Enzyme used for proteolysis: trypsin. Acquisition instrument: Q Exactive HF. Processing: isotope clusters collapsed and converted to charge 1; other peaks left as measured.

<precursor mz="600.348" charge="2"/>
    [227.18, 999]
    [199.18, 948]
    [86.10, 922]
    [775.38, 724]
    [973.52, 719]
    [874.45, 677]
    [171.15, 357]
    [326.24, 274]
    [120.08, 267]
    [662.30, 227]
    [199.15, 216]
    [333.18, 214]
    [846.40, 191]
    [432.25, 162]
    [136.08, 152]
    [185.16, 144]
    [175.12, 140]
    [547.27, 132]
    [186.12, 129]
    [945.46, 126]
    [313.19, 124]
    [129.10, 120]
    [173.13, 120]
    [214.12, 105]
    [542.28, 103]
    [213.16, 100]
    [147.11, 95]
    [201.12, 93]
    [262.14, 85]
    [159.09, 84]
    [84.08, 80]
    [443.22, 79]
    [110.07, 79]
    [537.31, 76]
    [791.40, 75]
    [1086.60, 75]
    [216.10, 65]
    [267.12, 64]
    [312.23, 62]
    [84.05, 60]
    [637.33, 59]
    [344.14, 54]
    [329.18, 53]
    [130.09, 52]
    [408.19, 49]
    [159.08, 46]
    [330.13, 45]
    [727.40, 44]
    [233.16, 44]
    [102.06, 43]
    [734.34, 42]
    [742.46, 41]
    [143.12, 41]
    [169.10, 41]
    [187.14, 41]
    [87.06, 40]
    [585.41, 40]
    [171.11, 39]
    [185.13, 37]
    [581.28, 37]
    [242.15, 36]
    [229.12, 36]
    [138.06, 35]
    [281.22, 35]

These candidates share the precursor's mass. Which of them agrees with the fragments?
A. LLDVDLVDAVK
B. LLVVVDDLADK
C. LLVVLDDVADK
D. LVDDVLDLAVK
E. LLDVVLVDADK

Result: C, LLVVLDDVADK. Tally of matched b and y ions: 5 for A, 9 for B, 12 for C, 5 for D and 7 for E.

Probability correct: 99%
Annotated peaks: 147.11 = y1; 262.14 = y2; 333.18 = y3; 432.25 = y4; 547.27 = y5; 662.30 = y6; 775.38 = y7; 874.45 = y8; 973.52 = y9; 1086.60 = y10; 227.18 = b2; 326.24 = b3; 129.10 = y1-H2O; 130.09 = y1-NH3; 199.18 = a2; 143.12 = int. VA-CO; 171.11 = int. VA; 171.15 = int. VV-CO; 185.16 = int. LV-CO; 199.15 = int. VV; 201.12 = int. LD-CO; 213.16 = int. LV; 229.12 = int. LD; 312.23 = int. LVV; 330.13 = int. DDV; 344.14 = int. LDD; 443.22 = int. VLDD; 84.08 = immonium K-NH3; 86.10 = immonium L/I